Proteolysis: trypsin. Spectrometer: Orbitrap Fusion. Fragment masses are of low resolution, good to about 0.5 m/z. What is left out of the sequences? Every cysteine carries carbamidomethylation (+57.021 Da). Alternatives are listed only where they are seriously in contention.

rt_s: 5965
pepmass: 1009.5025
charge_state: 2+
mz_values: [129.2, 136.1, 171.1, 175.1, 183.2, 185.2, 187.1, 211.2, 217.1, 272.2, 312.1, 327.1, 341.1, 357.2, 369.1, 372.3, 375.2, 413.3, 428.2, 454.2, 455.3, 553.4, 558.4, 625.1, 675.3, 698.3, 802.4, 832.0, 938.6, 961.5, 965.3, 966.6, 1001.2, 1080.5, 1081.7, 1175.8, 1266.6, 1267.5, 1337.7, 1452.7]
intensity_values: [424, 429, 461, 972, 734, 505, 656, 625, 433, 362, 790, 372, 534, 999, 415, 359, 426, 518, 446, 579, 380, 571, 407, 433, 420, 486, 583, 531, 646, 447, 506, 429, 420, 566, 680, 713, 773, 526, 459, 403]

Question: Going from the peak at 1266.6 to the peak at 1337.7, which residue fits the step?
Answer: The gap amounts to 71.1; the matching residue is alanine (A) at residue mass 71.0.

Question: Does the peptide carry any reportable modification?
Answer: No, nothing to report.

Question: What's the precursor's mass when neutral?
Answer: Neutral mass: 2016.990 Da; formula: (m/z − 1.00728) × 2.

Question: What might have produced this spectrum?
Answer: IGADPLGGASVDYWGAIAER
Match probability: 99%

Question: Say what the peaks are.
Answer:
b4 357.2
y1 175.1
y11 1266.6
b11 938.6
y7 802.4
b5 454.2
y9 1080.5
y11 isotope 1267.5
y13 2+ 698.3
b2 171.1
y12 1337.7
imm Y 136.1
y3 375.2

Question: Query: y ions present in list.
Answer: y1, y3, y7, y9, y11, y12 and y13.

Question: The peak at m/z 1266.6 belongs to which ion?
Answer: Identity of m/z 1266.6: y11 - the last 11 residues (SVDYWGAIAER), charge 1+.